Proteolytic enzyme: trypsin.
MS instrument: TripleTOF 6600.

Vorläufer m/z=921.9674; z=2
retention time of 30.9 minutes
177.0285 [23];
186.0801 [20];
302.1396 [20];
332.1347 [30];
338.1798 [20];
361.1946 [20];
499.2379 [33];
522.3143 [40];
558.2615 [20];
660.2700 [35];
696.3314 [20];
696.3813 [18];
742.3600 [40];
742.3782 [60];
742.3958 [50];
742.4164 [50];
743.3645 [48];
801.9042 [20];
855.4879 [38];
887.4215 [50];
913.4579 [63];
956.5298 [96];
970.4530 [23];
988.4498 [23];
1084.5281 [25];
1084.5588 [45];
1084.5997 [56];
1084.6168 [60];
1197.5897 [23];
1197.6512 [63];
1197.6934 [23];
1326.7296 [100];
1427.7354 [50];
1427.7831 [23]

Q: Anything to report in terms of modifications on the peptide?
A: None to report.

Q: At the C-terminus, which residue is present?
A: Arginine (R).

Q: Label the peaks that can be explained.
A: y_2 338.1798 | y_4 522.3143 | y_6 742.3958 | y_7 855.4879 | y_8 956.5298 | y_9 1084.5588 | y_10 1197.6512 | y_11 1326.7296 | y_12 1427.7354 | b_3 302.1396 | b_8 887.4215 | b_9 988.4498 | b_9-H2O 970.4530 | b_10-NH3 1084.5281 | precursor-NH3²⁺ 913.4579

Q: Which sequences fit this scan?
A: VDSNTELQTIGYAIYR
Assignment confidence: 99%

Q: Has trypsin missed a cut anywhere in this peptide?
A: The peptide contains none.

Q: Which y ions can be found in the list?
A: y2, y4, y6, y7, y8, y9, y10, y11 and y12.